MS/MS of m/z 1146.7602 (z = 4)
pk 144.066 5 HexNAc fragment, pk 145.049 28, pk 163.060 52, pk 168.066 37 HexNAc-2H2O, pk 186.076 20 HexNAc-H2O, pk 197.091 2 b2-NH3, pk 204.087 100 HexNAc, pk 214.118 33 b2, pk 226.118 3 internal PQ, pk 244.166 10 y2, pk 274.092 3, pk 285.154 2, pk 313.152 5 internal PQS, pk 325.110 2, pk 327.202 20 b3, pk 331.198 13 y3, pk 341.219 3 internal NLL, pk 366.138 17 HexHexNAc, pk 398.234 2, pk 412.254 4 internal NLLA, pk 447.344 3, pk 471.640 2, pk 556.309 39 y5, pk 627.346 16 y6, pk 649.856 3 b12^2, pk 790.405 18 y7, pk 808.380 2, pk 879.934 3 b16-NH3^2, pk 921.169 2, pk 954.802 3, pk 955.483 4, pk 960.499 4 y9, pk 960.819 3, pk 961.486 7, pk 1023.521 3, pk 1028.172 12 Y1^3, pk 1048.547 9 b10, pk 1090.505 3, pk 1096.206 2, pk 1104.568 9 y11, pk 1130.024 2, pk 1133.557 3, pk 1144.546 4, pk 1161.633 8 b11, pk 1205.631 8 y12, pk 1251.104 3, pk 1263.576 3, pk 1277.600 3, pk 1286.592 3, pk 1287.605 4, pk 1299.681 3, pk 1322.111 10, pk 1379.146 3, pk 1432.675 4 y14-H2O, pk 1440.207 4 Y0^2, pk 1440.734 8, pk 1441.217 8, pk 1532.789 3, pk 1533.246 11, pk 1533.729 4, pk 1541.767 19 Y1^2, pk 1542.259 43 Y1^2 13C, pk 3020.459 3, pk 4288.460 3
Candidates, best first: {"VNLLAANTHNIHMN(HexNAc2Hex8)MTGSGIYAPQSPK isolated at M+2": "90%"}
Elemental formula: C188H305N39O88S2
Calculated mass: 4581.0032 Da
Intensity explained: 70%
Species: Equus caballus
Precursor neutral mass: 4583.012 Da (M+2 peak)
Order taken from the database: V1-N2, L4-N10, M13-M15, G17-S18, G19-I20, P23-Q24, P26-K27

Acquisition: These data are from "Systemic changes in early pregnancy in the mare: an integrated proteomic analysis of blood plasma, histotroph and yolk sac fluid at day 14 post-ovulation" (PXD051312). Sample source (organism): Equus caballus. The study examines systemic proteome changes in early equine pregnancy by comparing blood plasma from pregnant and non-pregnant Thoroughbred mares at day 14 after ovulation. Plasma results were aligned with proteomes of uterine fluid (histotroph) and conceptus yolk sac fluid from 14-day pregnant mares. Digested with trypsin. The peptide ions were fragmented by HCD.